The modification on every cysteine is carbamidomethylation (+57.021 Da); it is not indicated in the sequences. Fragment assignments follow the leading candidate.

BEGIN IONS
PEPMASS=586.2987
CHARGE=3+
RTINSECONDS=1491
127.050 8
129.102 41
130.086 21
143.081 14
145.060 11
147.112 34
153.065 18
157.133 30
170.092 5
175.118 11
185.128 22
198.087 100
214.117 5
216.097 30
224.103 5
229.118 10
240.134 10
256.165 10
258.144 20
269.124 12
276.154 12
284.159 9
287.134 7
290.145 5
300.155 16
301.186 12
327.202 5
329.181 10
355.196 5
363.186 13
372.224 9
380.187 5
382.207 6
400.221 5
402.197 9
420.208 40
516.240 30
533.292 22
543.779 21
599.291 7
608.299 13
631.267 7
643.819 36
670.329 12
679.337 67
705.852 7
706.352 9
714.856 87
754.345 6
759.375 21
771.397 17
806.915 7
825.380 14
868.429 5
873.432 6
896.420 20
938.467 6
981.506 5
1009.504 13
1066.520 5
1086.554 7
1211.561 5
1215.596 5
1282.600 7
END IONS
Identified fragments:
ion	m/z
y1	147.112
y2	276.154
y3	363.186
y4	420.208
y5	533.292
y8	873.432
y10	1086.554
y10 2+	543.779
y11	1215.596
y11 2+	608.299
y12 2+	643.819
y13 2+	679.337
y14 2+	714.856
y15 2+	771.397
y16 2+	806.915
b2	145.060
b3	216.097
b4	329.181
b5	400.221
y1-H2O	129.102
y1-NH3	130.086
y2-H2O	258.144
y4-H2O	402.197
y11-H2O 2+	599.291
y13-H2O 2+	670.329
y14-H2O 2+	705.852
b2-H2O	127.050
b3-H2O	198.087
b5-H2O	382.207
a4	301.186
a5	372.224
internal AA	143.081
internal AL-CO	157.133
internal AL	185.128
internal AAA	214.117
internal ALA	256.165
internal EIG	300.155
internal ALAA	327.202
y14-H2O 2+ iso1	706.352
Best candidate: GSALAAAEGRNPEIGSEK
Confidence: 0.99
Close rivals: none close
PTMs: none; Elemental formula: C72H121N23O28; Share of listed intensity explained: 77%; Bonds covered: 13 of 17; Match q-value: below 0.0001; Source protein: Elongation factor Tu, chloroplastic (TufA, B7GA11); Residues: 203-220; Precursor neutral mass: 1755.874 Da; Stretches of unproven order: G1-S2, G9-R10, N11-E13

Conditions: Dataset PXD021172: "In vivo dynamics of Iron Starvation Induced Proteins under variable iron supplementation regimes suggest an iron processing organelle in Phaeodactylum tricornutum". The biological material was derived from Phaeodactylum tricornutum. Sample conditions: material: cells. Digestion protease: trypsin. The data come from Q Exactive Plus.